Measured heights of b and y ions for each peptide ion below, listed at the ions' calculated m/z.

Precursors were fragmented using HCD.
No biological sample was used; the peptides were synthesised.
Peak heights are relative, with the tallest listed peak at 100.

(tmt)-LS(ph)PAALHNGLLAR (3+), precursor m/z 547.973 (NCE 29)
175.119;14 y1
246.156;4 y2
343.254;4 b1
359.240;7 y3
390.727;95 y7 2+
447.269;21 y8 2+
472.324;5 y4
482.788;25 y9 2+
500.265;37 b7 2+
510.253;26 b2
529.346;49 y5
557.286;23 b8 2+
566.833;79 y11 2+
585.797;9 b9 2+
607.305;2 b3
642.339;9 b10 2+
643.389;100 y6
678.343;18 b4
698.881;4 b11 2+
734.400;2 b12 2+
749.380;44 b5
780.448;36 y7
862.464;35 b6
893.532;7 y8
964.569;4 y9

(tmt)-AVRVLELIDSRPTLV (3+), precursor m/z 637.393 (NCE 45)
118.086;5 y1
231.170;16 y2
278.692;37 b3 2+
301.207;25 b1
328.226;5 b4 2+
384.768;7 b5 2+
400.276;25 b2
429.271;20 y4
449.290;62 b6 2+
505.832;33 b7 2+
507.303;2 y9 2+
556.377;2 b3
562.374;20 b8 2+
619.887;74 b9 2+
628.366;6 y11 2+
663.403;16 b10 2+
672.404;100 y6
741.454;6 b11 2+
768.529;2 b5
787.431;21 y7
897.572;11 b6
900.515;12 y8
1010.656;10 b7
1013.599;11 y9
1123.740;2 b8
1142.642;7 y10
1238.767;5 b9
1255.726;6 y11
1325.799;4 b10
1354.794;2 y12

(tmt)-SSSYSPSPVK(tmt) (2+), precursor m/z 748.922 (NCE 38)
317.202;31 b1
376.276;100 y1
404.234;25 b2
475.344;7 y2
491.266;46 b3
572.397;92 y3
654.330;54 b4
659.429;16 y4
741.362;71 b5
756.482;76 y5
843.514;30 y6
925.446;28 b7
1006.577;9 y7
1121.568;6 b9
1180.641;6 y9

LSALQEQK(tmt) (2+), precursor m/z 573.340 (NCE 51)
201.123;29 b2
272.160;14 b3
376.276;100 y1
504.334;62 y2
633.377;33 y3
761.435;5 y4